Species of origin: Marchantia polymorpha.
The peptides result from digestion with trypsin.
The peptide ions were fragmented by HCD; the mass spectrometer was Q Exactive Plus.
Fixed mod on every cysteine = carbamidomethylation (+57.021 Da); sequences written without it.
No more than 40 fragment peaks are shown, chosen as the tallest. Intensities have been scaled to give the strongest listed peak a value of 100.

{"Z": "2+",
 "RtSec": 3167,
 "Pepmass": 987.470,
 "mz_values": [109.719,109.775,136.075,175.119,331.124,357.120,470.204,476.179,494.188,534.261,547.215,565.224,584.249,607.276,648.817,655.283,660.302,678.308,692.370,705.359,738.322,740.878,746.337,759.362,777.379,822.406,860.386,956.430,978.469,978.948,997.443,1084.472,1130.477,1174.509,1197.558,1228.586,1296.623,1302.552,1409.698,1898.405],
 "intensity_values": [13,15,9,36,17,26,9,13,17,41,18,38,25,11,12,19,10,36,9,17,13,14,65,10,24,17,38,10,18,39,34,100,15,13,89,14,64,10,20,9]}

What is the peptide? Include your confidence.
ASGDYAIVISHNPDNGTSR
Posterior probability: 0.99

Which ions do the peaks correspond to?
136.075 (immonium Y); 175.119 (y1); 331.124 (b4); 476.179 (b5-H2O); 494.188 (b5); 534.261 (y5); 547.215 (b6-H2O); 565.224 (b6); 648.817 (y12^2+); 660.302 (b7-H2O); 678.308 (b7); 705.359 (y13^2+); 740.878 (y14^2+); 746.337 (y7); 759.362 (b8-H2O); 777.379 (b8); 822.406 (y15^2+); 860.386 (y8); 978.469 (parent-H2O^2+); 978.948 (parent-NH3^2+); 997.443 (y9); 1084.472 (y10); 1197.558 (y11); 1228.586 (b12); 1296.623 (y12); 1409.698 (y13)